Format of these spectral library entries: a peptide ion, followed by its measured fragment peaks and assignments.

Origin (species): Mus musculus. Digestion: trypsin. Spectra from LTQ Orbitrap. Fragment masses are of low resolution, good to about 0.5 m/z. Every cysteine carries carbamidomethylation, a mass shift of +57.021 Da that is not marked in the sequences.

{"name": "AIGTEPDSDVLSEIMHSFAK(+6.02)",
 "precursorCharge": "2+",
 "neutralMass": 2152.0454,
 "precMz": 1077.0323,
 "mass_to_charge": [454.14, 458.24, 471.78, 514.23, 595.22, 726.25, 727.30, 735.79, 832.40, 839.24, 841.49, 842.58, 897.09, 942.37, 956.32, 967.23, 968.22, 975.74, 976.48, 985.01, 986.02, 992.36, 1054.94, 1055.54, 1056.45, 1059.11, 1059.79, 1067.98, 1168.47, 1224.78, 1267.41, 1268.46, 1270.33, 1382.54, 1454.78, 1469.59, 1470.51, 1663.62, 1681.58, 1682.54],
 "relInt": [13, 15, 10, 10, 13, 19, 10, 15, 22, 10, 100, 21, 20, 10, 15, 31, 10, 18, 15, 84, 14, 12, 18, 52, 13, 63, 14, 11, 36, 10, 25, 28, 10, 11, 11, 26, 27, 9, 79, 46],
 "assignment": ["b5-H2O", "y4", "", "", "y5", "y6", "y6 isotope", "y13 2+", "y15-H2O 2+", "y7", "y15 2+", "", "", "", "y17 2+ or b18-H2O 2+", "b10-H2O", "", "", "", "y18 2+", "", "", "", "y9", "y9 isotope", "", "", "parent-H2O 2+", "y10", "", "y11", "", "", "y12", "", "y13", "y13 isotope", "y15-H2O", "y15", "y15 isotope"]}
Estimated probability: 99%

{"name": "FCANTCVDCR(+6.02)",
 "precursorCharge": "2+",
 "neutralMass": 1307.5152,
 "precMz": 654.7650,
 "mass_to_charge": [308.17, 341.36, 379.17, 456.31, 492.98, 555.22, 563.80, 564.44, 572.91, 580.73, 581.70, 582.56, 592.26, 594.42, 606.18, 609.77, 618.03, 618.97, 623.70, 624.64, 630.37, 631.37, 632.55, 636.57, 637.37, 639.58, 640.44, 642.43, 643.46, 645.55, 646.61, 715.45, 816.23, 836.46, 930.22, 968.32, 983.57, 1000.37, 1001.49, 1041.64],
 "relInt": [6, 15, 4, 8, 3, 4, 3, 3, 5, 5, 7, 9, 4, 3, 4, 6, 17, 6, 3, 5, 4, 5, 9, 15, 7, 4, 6, 7, 5, 100, 6, 14, 7, 6, 10, 8, 4, 5, 30, 4],
 "assignment": ["b2", "y2", "b3", "y3", "", "y4", "", "", "", "", "", "", "", "b5", "", "", "", "", "", "", "", "", "", "", "", "", "", "", "", "parent-H2O 2+", "", "y5", "", "b7-NH3", "y7", "b8", "y8-H2O", "", "y8", ""]}
Estimated probability: 99%

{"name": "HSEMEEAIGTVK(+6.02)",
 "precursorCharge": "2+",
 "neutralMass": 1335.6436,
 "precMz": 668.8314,
 "mass_to_charge": [225.26, 306.17, 358.09, 385.19, 403.16, 407.16, 410.27, 498.11, 523.38, 589.01, 594.31, 596.28, 614.27, 619.25, 622.73, 623.88, 632.74, 641.49, 642.19, 644.57, 650.48, 651.50, 659.14, 659.83, 660.48, 723.50, 725.39, 814.30, 852.49, 868.27, 909.33, 916.35, 927.27, 983.41, 1085.41, 1094.67, 1112.59, 1166.57, 1184.42, 1199.38],
 "relInt": [3, 3, 3, 8, 4, 3, 3, 4, 2, 2, 3, 4, 3, 3, 2, 4, 4, 3, 2, 3, 35, 6, 27, 100, 5, 3, 2, 2, 4, 3, 2, 5, 6, 6, 4, 3, 12, 2, 2, 8],
 "assignment": ["b2", "", "", "", "", "", "y4", "", "y5", "", "y6", "b5-H2O", "b5", "", "", "", "", "", "", "", "", "", "", "parent-H2O 2+", "", "y7", "b6-H2O", "b7", "y8", "", "b8-H2O", "", "b8", "y9", "b10", "y10-H2O", "y10", "b11-H2O", "b11", "y11"]}
Estimated probability: 99%

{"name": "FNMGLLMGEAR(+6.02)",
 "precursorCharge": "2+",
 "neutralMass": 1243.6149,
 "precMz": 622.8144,
 "mass_to_charge": [252.23, 262.06, 438.36, 492.45, 501.33, 518.18, 546.15, 563.21, 564.38, 565.50, 569.31, 578.07, 579.10, 586.35, 587.20, 591.78, 592.74, 595.91, 598.40, 600.51, 604.44, 605.47, 606.58, 610.55, 611.63, 612.98, 613.77, 614.54, 659.45, 676.33, 682.48, 755.43, 790.41, 795.53, 807.39, 852.59, 976.47, 983.57, 993.24, 1064.52],
 "relInt": [16, 18, 70, 7, 8, 9, 21, 21, 7, 9, 83, 11, 9, 12, 12, 6, 7, 9, 10, 37, 33, 20, 11, 15, 9, 21, 100, 17, 36, 15, 94, 8, 48, 16, 17, 55, 11, 53, 9, 7],
 "assignment": ["y2", "b2", "y4", "y9 2+", "", "", "b5-NH3", "b5", "b5 isotope", "", "y5", "", "", "", "", "", "", "", "", "", "", "", "", "", "", "", "parent-H2O 2+", "", "", "b6", "y6", "", "b7-NH3", "y7", "b7", "y8", "b9-NH3", "y9", "", "b10"]}
Estimated probability: 99%